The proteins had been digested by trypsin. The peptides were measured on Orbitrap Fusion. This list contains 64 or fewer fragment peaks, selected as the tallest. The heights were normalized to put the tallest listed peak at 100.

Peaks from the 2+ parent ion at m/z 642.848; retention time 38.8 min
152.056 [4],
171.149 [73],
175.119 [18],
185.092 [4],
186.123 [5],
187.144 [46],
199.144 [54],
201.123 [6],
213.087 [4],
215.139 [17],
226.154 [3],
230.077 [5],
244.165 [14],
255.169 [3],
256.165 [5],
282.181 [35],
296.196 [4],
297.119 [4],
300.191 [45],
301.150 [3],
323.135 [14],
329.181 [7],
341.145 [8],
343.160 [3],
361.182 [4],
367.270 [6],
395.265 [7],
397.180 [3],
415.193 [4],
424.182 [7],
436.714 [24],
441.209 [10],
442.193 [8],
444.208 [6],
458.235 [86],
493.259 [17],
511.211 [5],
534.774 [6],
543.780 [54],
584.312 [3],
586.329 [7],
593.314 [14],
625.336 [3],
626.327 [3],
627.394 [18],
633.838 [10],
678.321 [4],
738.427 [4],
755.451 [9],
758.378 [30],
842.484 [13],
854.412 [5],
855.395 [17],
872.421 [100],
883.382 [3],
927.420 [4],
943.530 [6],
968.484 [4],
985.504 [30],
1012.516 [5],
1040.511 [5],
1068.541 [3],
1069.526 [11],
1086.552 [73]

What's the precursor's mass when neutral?
1283.681 Da, calculated as (m/z − 1.00728) × 2.

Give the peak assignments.
175.119  y1
361.182  y3
458.235  y4
586.329  y5
758.378  y7
872.421  y8
436.714  y8++
985.504  y9
493.259  y9++
1086.552  y10
543.780  y10++
593.314  y11++
199.144  b2
300.191  b3
441.209  y4-NH3
625.336  y6-H2O
626.327  y6-NH3
854.412  y8-H2O
855.395  y8-NH3
968.484  y9-NH3
1068.541  y10-H2O
1069.526  y10-NH3
534.774  y10-H2O++
584.312  y11-H2O++
282.181  b3-H2O
395.265  b4-H2O
171.149  a2
633.838  parent-H2O++
186.123  int. GK
187.144  int. TI-CO
201.123  int. VT
215.139  int. TI
226.154  int. KP
230.077  int. ND
301.150  int. DGK
329.181  int. TIN
343.160  int. IND
415.193  int. NDGK
444.208  int. TIND

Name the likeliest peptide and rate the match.
VVTINDGKPGER
Conf.: very high

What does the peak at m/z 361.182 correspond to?
The peak at m/z 361.182 comes from y3, that is, the last 3 residues (GER), charge 1+.

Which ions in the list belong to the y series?
y1, y3, y4, y5, y7, y8, y9, y10 and y11.